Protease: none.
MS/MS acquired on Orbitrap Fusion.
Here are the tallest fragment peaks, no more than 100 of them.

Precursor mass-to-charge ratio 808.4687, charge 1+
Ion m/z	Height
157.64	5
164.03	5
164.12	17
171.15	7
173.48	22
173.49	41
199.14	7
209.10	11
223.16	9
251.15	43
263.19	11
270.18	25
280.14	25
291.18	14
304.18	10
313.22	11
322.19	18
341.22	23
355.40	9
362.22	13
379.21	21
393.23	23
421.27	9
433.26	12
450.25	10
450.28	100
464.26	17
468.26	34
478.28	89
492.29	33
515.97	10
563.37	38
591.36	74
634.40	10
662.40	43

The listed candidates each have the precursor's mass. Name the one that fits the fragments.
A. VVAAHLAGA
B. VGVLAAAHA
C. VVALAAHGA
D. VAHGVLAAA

A - VVAAHLAGA.

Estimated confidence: 0.99
Peak labels: 450.28: a5; 478.28: b5; 591.36: b6; 662.40: b7; 563.37: a6; 468.26: y5; 270.18: b3; 280.14: int(AAH); 393.23: int(AAHL); 341.22: b4; 379.21: int(VAAH); 322.19: int(AHL); 313.22: a4; 634.40: a7; 199.14: b2; 171.15: a2